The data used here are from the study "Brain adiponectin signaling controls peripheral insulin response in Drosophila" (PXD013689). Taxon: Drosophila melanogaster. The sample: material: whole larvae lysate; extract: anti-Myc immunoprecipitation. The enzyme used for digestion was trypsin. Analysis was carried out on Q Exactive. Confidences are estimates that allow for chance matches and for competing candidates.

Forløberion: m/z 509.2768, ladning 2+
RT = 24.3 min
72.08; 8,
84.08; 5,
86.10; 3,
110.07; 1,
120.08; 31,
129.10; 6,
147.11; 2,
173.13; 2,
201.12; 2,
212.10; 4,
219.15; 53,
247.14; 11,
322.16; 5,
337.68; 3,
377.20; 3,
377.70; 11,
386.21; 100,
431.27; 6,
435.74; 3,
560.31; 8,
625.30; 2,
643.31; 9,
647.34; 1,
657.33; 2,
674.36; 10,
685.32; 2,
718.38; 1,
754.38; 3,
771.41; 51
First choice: FVPNEQRK, very strong, 99%
Modified residues: none; Precursor mass error: -1.3 ppm; Organism: Drosophila melanogaster; Residues the ladder does not order: Q6-R7
Interpreted peaks:
72.08; 8 (Imm-V),
84.08; 5 (Imm-K-NH3),
86.10; 3 (?),
110.07; 1 (?),
120.08; 31 (Imm-F),
129.10; 6 (y1-H2O),
147.11; 2 (y1),
173.13; 2 (?),
201.12; 2 (?),
212.10; 4 (int(PN)),
219.15; 53 (a2),
247.14; 11 (b2),
322.16; 5 (?),
337.68; 3 (y5^2+),
377.20; 3 (y6-H2O^2+),
377.70; 11 (y6-NH3^2+),
386.21; 100 (y6^2+),
431.27; 6 (y3),
435.74; 3 (y7^2+),
560.31; 8 (y4),
625.30; 2 (int(PNEQR)),
643.31; 9 (?),
647.34; 1 (?),
657.33; 2 (y5-NH3),
674.36; 10 (y5),
685.32; 2 (?),
718.38; 1 (?),
754.38; 3 (y6-NH3),
771.41; 51 (y6)